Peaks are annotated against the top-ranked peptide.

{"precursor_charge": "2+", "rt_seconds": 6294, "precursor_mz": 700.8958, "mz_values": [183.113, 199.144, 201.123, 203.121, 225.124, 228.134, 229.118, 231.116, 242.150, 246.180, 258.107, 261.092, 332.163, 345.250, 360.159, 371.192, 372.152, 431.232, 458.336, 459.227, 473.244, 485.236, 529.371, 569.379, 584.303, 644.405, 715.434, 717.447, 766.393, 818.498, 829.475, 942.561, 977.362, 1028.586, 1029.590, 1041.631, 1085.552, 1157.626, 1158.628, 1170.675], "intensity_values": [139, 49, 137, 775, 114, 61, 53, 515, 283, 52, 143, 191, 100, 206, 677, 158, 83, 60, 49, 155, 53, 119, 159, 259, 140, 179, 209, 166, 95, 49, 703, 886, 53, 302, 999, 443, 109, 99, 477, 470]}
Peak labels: y2 at 246.180, y3 at 345.250, y4 at 458.336, y5 at 529.371, y6 at 644.405, y7 at 715.434, y8 at 829.475, y9 at 942.561, y10 at 1041.631, y11 at 1170.675, b2 at 231.116, b3 at 360.159, b4 at 459.227, a2 at 203.121, a3 at 332.163, a4 at 431.232, internal VV at 199.144, internal Q(+0.98)V-CO at 201.123, internal LN at 228.134, internal Q(+0.98)V at 229.118, internal ADA at 258.107, internal MQ(+0.98) at 261.092, internal ADAI at 371.192, internal NADA at 372.152, internal MQ(+0.98)VL at 473.244
Proposed peptide: VMQ(+0.98)VLNADAIVVK
Match confidence: high
Molecular formula: C62H109N15O19S
Monoisotopic mass: 1399.7745 Da
Intensity explained: 66%
Bond coverage: 10 of 12
From protein: Staphylococcal nuclease domain-containing protein 1 (SND1, Q7KZF4)
Position in protein: 347-359
Measured neutral mass: 1399.777 Da

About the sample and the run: The sample was obtained from Homo sapiens. Sample conditions: run type: fraction series; material: cell lysate tryptic digest; method: 2D SCX-RP UHPLC-MS/MS, long gradients; fraction: SCX 20 mM salt step. The digesting enzyme was trypsin. Fragmented by HCD.